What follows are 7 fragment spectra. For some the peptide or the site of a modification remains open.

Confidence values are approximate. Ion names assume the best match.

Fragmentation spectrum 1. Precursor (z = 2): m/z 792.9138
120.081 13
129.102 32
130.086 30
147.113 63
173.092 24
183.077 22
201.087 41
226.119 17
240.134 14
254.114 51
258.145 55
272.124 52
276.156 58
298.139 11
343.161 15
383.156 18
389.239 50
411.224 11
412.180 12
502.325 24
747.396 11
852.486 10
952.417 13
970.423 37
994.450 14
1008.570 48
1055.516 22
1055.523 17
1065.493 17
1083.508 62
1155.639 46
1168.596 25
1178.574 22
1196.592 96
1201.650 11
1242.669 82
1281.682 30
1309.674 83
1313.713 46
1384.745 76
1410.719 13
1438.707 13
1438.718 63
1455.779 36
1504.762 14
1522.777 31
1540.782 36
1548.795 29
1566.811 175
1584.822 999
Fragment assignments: no ion series assigned
Matches: unidentified

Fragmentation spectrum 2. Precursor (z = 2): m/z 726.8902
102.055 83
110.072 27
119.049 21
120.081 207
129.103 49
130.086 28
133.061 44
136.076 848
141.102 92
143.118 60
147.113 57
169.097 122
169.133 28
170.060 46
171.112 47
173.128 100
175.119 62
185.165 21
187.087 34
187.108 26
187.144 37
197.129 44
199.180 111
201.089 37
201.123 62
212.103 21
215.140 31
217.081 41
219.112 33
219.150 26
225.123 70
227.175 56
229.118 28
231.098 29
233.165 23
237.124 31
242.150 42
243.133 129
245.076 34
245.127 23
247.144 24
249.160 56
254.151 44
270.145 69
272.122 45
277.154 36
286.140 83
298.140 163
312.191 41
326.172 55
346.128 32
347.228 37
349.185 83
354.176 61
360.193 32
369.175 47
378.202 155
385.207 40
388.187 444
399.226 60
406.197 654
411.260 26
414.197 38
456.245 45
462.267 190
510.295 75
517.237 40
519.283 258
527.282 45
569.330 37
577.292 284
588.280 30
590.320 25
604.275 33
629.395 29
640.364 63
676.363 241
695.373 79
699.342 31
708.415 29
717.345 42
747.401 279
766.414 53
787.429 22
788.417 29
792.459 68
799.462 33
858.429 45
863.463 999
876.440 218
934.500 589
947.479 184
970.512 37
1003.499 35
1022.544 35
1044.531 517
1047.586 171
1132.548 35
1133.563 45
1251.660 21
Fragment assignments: 147.113 -> y1 +K; 347.228 -> y3 +SL; 510.295 -> y4 +Y; 695.373 -> y6 +GQ; 766.414 -> y7 +A; 863.463 -> y8 +P; 934.500 -> y9 +A; 1047.586 -> y10 +I; 243.133 -> b2 +(+27.99)-IT; 406.197 -> b3 +Y; 519.283 -> b4 +I; 590.320 -> b5 +A; 129.103 -> y1-H2O; 130.086 -> y1-NH3; 225.123 -> b2-H2O; 388.187 -> b3-H2O; 215.140 -> a2; 378.202 -> a3; 141.102 -> internal-AP-CO; 169.097 -> internal-AP; 173.128 -> internal-SL-CO; 201.123 -> internal-SL; 249.160 -> internal-YI-CO; 277.154 -> internal-YI; 354.176 -> internal-PAGQ; 517.237 -> internal-PAGQY; 604.275 -> internal-PAGQYS; 136.076 -> imm Y
Matches:
* (+27.99)-ITYIAPAGQYSLK 0.85
Error: -0.1 ppm

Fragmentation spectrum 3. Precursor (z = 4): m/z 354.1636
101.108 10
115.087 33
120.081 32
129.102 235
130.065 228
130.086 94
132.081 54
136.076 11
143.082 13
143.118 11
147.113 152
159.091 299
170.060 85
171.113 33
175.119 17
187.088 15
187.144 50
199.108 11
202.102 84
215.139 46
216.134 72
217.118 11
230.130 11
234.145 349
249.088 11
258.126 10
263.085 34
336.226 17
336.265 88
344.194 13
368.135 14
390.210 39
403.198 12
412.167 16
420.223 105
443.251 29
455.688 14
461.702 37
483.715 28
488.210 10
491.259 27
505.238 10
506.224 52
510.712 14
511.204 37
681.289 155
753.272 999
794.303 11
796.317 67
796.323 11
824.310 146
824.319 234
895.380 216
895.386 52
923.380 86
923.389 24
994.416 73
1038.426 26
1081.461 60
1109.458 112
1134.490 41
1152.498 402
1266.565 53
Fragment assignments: 147.113 -> y1 +K; 234.145 -> y2 +S; 420.223 -> y3 +W; 491.259 -> y4 +A; 143.082 -> b2 +AA; 753.272 -> b7; 824.310 -> b8 +A; 923.380 -> b9 +V; 994.416 -> b10 +A; 129.102 -> y1-H2O; 130.086 -> y1-NH3; 216.134 -> y2-H2O; 217.118 -> y2-NH3; 403.198 -> y3-NH3; 202.102 -> y3-NH3²⁺; 115.087 -> a2; 796.317 -> a8; 895.380 -> a9; 143.118 -> internal-AV-CO; 171.113 -> internal-AV; 230.130 -> internal-AW-CO; 258.126 -> internal-AW; 101.108 -> imm K; 159.091 -> imm W
Matches:
* AAQSEIDAVAWSK with a calcium ion in place of two protons (+37.947 Da); the site is not settled 0.90

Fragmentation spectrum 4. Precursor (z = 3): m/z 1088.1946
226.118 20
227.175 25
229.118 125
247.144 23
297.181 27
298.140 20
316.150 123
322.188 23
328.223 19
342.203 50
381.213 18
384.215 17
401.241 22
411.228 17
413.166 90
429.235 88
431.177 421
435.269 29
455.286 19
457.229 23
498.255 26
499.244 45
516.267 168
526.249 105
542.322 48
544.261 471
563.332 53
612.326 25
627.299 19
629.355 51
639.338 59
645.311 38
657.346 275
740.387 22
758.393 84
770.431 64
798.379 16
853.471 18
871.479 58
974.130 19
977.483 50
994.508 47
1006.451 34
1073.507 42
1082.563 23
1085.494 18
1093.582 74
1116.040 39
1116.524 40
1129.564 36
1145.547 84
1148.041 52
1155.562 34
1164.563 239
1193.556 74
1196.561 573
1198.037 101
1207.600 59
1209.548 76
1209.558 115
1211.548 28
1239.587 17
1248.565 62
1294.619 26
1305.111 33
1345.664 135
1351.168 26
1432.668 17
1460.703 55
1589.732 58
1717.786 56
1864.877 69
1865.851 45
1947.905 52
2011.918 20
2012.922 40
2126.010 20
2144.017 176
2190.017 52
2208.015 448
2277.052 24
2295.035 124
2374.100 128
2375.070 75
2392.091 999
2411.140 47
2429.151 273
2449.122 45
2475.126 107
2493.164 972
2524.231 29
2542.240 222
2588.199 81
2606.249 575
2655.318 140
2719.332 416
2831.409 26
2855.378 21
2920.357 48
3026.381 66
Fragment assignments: 322.188 -> y2 +FR; 435.269 -> y3 +L; 563.332 -> y4 +Q; 994.508 -> y7 +W(+31.99)NV; 1093.582 -> y8 +V; 1345.664 -> y10 +HD; 1460.703 -> y11 +D; 1589.732 -> y12 +E; 1717.786 -> y13 +Q; 1864.877 -> y14 +F; 2011.918 -> y15 +M(+15.99); 1006.451 -> y15²⁺; 2208.015 -> y17 +PV; 2295.035 -> y18 +S; 1148.041 -> y18²⁺; 2392.091 -> y19 +P; 1196.561 -> y19²⁺; 2493.164 -> y20 +T; 2606.249 -> y21 +I; 2719.332 -> y22 +I; 229.118 -> b2 +DL; 316.150 -> b3 +S; 431.177 -> b4 +D; 544.261 -> b5 +I; 657.346 -> b6 +I; 770.431 -> b7 +I; 871.479 -> b8 +T; 1085.494 -> b19²⁺; 977.483 -> y7-NH3; 1947.905 -> y15-CH4SO; 2144.017 -> y17-CH4SO; 2190.017 -> y17-H2O; 2277.052 -> y18-H2O; 2374.100 -> y19-H2O; 2375.070 -> y19-NH3; 1164.563 -> y19-CH4SO²⁺; 2429.151 -> y20-CH4SO; 2475.126 -> y20-H2O; 2542.240 -> y21-CH4SO; 2588.199 -> y21-H2O; 1294.619 -> y21-H2O²⁺; 2655.318 -> y22-CH4SO; 1351.168 -> y22-H2O²⁺; 298.140 -> b3-H2O; 413.166 -> b4-H2O; 526.249 -> b5-H2O; 639.338 -> b6-H2O; 853.471 -> b8-H2O; 516.267 -> a5; 629.355 -> a6; 227.175 -> internal-II; 328.223 -> internal-IIT; 342.203 -> internal-DII; 381.213 -> internal-PSPV; 429.235 -> internal-LSDI; 455.286 -> internal-DIII; 2012.922 -> y15 isotope
Matches:
* DLSDIIITPSPVM(+15.99)FQEDHDVW(+31.99)NVQLFR 0.85
Error: -1.0 ppm

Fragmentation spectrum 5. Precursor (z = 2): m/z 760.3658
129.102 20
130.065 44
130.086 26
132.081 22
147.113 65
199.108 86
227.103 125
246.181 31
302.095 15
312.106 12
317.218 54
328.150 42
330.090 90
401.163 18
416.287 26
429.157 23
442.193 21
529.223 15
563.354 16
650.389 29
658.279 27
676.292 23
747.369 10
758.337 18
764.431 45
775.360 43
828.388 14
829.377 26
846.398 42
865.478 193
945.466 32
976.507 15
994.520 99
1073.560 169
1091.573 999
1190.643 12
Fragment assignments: 147.113 -> y1 +K; 246.181 -> y2 +V; 317.218 -> y3 +A; 416.287 -> y4 +V; 563.354 -> y5 +F; 650.389 -> y6 +S; 764.431 -> y7 +N; 865.478 -> y8 +T; 994.520 -> y9 +E; 1091.573 -> y10 +P; 1190.643 -> y11 +V; 330.090 -> b2 +C(+39.99)W; 429.157 -> b3 +V; 129.102 -> y1-H2O; 130.086 -> y1-NH3; 976.507 -> y9-H2O; 1073.560 -> y10-H2O; 302.095 -> a2; 401.163 -> a3; 199.108 -> internal-PE-CO; 227.103 -> internal-PE; 328.150 -> internal-PET; 442.193 -> internal-PETN; 529.223 -> internal-PETNS; 676.292 -> internal-PETNSF
Matches:
* C(+39.99)WVPETNSFVAVK 0.75

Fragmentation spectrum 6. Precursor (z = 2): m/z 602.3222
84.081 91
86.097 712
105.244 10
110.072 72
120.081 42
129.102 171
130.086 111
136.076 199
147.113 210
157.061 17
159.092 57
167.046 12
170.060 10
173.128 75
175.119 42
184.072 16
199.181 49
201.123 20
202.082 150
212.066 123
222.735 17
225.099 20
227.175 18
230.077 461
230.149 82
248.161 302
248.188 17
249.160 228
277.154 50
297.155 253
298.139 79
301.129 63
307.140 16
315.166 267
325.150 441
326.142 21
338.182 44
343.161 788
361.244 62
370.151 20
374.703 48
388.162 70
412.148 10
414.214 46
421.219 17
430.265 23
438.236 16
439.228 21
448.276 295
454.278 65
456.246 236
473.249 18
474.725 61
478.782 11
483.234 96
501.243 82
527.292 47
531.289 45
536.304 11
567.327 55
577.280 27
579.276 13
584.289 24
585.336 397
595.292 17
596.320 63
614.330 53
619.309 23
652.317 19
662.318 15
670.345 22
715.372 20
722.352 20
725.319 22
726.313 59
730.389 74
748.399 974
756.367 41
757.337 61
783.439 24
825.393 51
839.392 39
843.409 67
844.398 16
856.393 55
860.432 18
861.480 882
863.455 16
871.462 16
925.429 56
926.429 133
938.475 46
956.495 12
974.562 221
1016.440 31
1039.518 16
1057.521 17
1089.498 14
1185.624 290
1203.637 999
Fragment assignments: 147.113 -> y1 +K; 248.161 -> y2 +T; 361.244 -> y3 +I; 448.276 -> y4 +S; 585.336 -> y5 +H; 748.399 -> y6 +Y; 374.703 -> y6²⁺; 861.480 -> y7 +I; 974.562 -> y8 +L; 230.077 -> b2 +(+27.99)-NS; 343.161 -> b3 +L; 456.246 -> b4 +I; 619.309 -> b5 +Y; 756.367 -> b6 +H; 129.102 -> y1-H2O; 130.086 -> y1-NH3; 230.149 -> y2-H2O; 430.265 -> y4-H2O; 567.327 -> y5-H2O; 730.389 -> y6-H2O; 478.782 -> y8-H2O²⁺; 212.066 -> b2-H2O; 325.150 -> b3-H2O; 438.236 -> b4-H2O; 825.393 -> b7-H2O; 938.475 -> b8-H2O; 1039.518 -> b9-H2O; 202.082 -> a2; 315.166 -> a3; 1203.637 -> parent; 173.128 -> internal-SL-CO; 199.181 -> internal-LI-CO; 201.123 -> internal-SL; 225.099 -> internal-HS; 227.175 -> internal-LI; 249.160 -> internal-IY-CO; 277.154 -> internal-IY; 301.129 -> internal-YH; 338.182 -> internal-HSI; 370.151 -> internal-YHS-H2O; 388.162 -> internal-YHS; 414.214 -> internal-IYH; 439.228 -> internal-HSIT; 501.243 -> internal-IYHS; 84.081 -> imm K-NH3; 86.097 -> imm L/I; 110.072 -> imm H; 136.076 -> imm Y
Matches:
* (+27.99)-NSLIYHSITK 0.80
* NS(+27.99)LIYHSITK 0.10

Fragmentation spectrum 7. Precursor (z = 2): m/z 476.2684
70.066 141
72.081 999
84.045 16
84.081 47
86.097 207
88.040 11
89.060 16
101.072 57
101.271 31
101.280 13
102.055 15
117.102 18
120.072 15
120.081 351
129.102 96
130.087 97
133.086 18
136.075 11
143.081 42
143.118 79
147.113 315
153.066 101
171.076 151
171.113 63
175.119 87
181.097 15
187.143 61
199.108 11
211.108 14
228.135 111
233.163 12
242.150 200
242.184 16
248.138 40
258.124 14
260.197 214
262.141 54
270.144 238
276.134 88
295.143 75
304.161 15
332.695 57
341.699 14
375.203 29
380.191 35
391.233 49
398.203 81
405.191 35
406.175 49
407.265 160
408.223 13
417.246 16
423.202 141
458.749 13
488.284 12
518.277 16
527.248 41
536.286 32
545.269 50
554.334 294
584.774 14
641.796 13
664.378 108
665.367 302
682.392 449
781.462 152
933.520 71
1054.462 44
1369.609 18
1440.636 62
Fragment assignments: 147.113 -> y1 +K; 260.197 -> y2 +L; 407.265 -> y3 +F; 554.334 -> y4 +F; 682.392 -> y5 +Q; 341.699 -> y5²⁺; 781.462 -> y6 +V; 391.233 -> y6²⁺; 171.076 -> b2 +(+27.99)-AA; 270.144 -> b3 +V; 398.203 -> b4 +Q; 545.269 -> b5 +F; 129.102 -> y1-H2O; 130.087 -> y1-NH3; 242.184 -> y2-H2O; 665.367 -> y5-NH3; 153.066 -> b2-H2O; 380.191 -> b4-H2O; 143.081 -> a2; 242.150 -> a3; 143.118 -> internal-AV-CO; 171.113 -> internal-AV; 228.135 -> internal-VQ; 248.138 -> internal-QF-CO; 276.134 -> internal-QF; 295.143 -> internal-FF; 375.203 -> internal-VQF; 423.202 -> internal-QFF; 536.286 -> internal-QFFL; 72.081 -> imm V; 84.045 -> imm Q-NH3; 84.081 -> imm K-NH3; 86.097 -> imm L/I; 101.072 -> imm Q; 120.081 -> imm F
Matches:
* (+27.99)-AAVQFFLK 0.85
Error: -0.3 ppm

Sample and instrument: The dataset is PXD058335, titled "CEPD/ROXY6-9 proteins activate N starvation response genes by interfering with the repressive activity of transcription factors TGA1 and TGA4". Taxonomy: Arabidopsis thaliana. The protein sample was treated with trypsin for digestion. Measurements were performed with Q Exactive HF as the instrument. Processing: isotope clusters collapsed and converted to charge 1; other peaks left as measured.